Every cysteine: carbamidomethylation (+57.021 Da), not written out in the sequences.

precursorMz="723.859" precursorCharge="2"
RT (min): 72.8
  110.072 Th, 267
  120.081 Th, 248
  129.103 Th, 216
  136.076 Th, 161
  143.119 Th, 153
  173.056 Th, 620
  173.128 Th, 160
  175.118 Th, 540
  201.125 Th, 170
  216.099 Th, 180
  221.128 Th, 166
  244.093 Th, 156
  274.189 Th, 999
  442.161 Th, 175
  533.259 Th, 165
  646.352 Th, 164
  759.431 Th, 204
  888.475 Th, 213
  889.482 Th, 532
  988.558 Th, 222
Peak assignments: y1 = 175.118 | y2 = 274.189 | y5 = 533.259 | y6 = 646.352 | y7 = 759.431 | y8 = 888.475 | b2 = 173.056 | b3 = 244.093 | b5-H2O = 442.161 | a3 = 216.099 | int(TV-CO) = 173.128 | int(TV) = 201.125
Match: DGADTVELLSGDVR, 0.99
PTMs: none | Monoisotopic mass: 1445.6998 Da | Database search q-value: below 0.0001 | Neutral mass: 1445.703 Da | Stretches of unproven order: D1-G2, D4-V6, S10-D12

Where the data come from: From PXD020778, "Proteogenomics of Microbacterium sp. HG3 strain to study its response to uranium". Taxon: Microbacterium sp. Conditions of this sample: strain: HG3. Peptides were produced with trypsin as the protease. Acquisition instrument: Q Exactive HF.